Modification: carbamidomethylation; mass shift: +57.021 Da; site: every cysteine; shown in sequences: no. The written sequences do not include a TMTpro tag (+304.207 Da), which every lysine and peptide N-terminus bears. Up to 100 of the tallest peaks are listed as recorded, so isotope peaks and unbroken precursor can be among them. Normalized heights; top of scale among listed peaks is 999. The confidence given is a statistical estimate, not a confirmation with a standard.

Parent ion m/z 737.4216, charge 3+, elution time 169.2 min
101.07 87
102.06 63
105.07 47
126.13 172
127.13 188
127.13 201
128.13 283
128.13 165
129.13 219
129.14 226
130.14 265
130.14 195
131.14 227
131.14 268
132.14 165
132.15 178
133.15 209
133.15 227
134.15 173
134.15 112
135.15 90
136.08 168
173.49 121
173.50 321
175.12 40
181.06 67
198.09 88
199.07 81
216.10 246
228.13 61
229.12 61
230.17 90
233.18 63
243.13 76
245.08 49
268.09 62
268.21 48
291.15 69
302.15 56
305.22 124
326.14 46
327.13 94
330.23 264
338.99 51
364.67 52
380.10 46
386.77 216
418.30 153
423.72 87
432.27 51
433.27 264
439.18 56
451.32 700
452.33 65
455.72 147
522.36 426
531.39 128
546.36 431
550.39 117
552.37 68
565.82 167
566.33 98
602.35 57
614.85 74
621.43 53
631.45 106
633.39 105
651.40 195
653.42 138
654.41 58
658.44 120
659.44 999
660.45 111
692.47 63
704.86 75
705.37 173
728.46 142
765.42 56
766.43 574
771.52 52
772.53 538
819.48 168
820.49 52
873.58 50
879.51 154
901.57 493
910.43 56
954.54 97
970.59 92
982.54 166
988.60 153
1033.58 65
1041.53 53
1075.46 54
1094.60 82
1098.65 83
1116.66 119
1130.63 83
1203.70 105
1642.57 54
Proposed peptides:
#1 QLLLESQSQLDEAK | very high
Modifications: only the fixed ones
Molecular formula: C84[13C]14H166N20[15N]4O32
Calculated mass: 2209.2451 Da
Backbone bonds with an ion: 13 of 13
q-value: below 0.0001
Protein: Ribosome-binding protein 1 (Rrbp1, Q99PL5)
Organism: Mus musculus
Residues whose order the peaks leave open: none
Matched peaks: b3 = 659.44, y1 = 451.32, y4 = 766.43, b4 = 772.53, b5 = 901.57, b2 = 546.36, y2 = 522.36, tag reporter = 128.13, tag reporter = 131.14, tag reporter = 130.14, b1 = 433.27, internal SQ = 216.10, tag reporter = 131.14, tag reporter = 133.15, tag reporter = 129.14, tag reporter = 129.13, tag reporter = 133.15, tag reporter = 127.13, tag reporter = 130.14, y3 = 651.40, tag reporter = 127.13, tag reporter = 132.15, tag reporter = 134.15, tag reporter = 126.13, tag reporter = 132.14, tag reporter = 128.13, y5 = 879.51, b6 = 988.60, whole tag = 305.22, b7 = 1116.66, tag reporter = 134.15, b3+i = 660.45, a3 = 631.45, b8 = 1203.70, y3-H2O = 633.39, b6-H2O = 970.59, tag reporter = 135.15, internal SQ-H2O = 198.09, Imm-Q = 101.07, b7-H2O = 1098.65, y7 = 1094.60, internal LE = 243.13, y1+i = 452.33, Imm-E = 102.06, internal LD = 229.12, a5 = 873.58, internal DE = 245.08
Apparently also in the isolation window: LLQCYPPPEDAAVK (3+, m/z 737.08): b2 = 531.39, y2 = 550.39, y3 = 621.43, y4 = 692.47, b4 = 819.48, b5 = 982.54

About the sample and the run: The sample was obtained from Mus musculus. Protease for the digest: trypsin. Instrument used: Orbitrap Fusion. Fragmentation used: HCD.